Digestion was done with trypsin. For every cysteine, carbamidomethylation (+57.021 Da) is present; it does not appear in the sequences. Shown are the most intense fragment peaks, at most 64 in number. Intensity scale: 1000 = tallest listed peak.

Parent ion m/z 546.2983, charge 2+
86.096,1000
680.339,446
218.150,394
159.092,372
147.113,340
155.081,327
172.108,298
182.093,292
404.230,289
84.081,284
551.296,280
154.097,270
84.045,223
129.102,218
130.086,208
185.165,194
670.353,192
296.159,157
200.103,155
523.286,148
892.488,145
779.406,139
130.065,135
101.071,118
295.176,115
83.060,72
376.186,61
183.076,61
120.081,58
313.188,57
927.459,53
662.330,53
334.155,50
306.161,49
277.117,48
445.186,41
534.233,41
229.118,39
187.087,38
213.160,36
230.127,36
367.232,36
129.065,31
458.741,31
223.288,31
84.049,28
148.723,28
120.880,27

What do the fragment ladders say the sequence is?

The neutral mass of the precursor (m/z 546.2983, 2+) is 1090.582 Da.

y-ion ladder, read starting at the C-terminus, from H2O plus a proton (19.018):
y1 147.113: +128.095 = K
y2 218.150: +71.037 = A
y3 404.230: +186.080 = W
y4 551.296: +147.066 = F
y5 680.339: +129.043 = E
y6 779.406: +99.067 = V
y7 892.488: +113.082 = L/I
Final y -> MH+: 199.10 = a gap that fits A + Q (order open)

The b series goes from the N-terminus, and its starting value is a proton (1.007):
b2 200.103: +199.096 = a gap that fits A + Q (order open)
b3 313.188: +113.085 = L/I

What the steps support is [199.096 Da]LVEFWAK; they leave the rest open. Leu and Ile weigh the same, so both are written L.

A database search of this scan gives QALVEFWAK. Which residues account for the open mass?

199.096: QA, 199.096 by calculation
Calculated mass 1090.581 Da; observed 1090.582 Da.

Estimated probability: 99%
What each peak is: 147.113 [y1 +K] | 218.150 [y2 +A] | 404.230 [y3 +W] | 551.296 [y4 +F] | 680.339 [y5 +E] | 779.406 [y6 +V] | 892.488 [y7 +L] | 200.103 [b2 +QA] | 313.188 [b3 +L] | 129.102 [y1-H2O] | 130.086 [y1-NH3] | 662.330 [y5-H2O] | 182.093 [b2-H2O] | 183.076 [b2-NH3] | 295.176 [b3-H2O] | 296.159 [b3-NH3] | 523.286 [b5-H2O] | 670.353 [b6-H2O] | 927.459 [b8-H2O] | 101.071 [a1] | 172.108 [a2] | 185.165 [internal LV-CO] | 213.160 [internal LV] | 229.118 [internal VE] | 277.117 [internal EF] | 306.161 [internal FW-CO] | 334.155 [internal FW] | 376.186 [internal VEF] | 534.233 [internal EFWA] | 84.045 [E-H2O immonium] | 84.081 [K-NH3 immonium] | 86.096 [L/I immonium] | 120.081 [F immonium] | 159.092 [W immonium]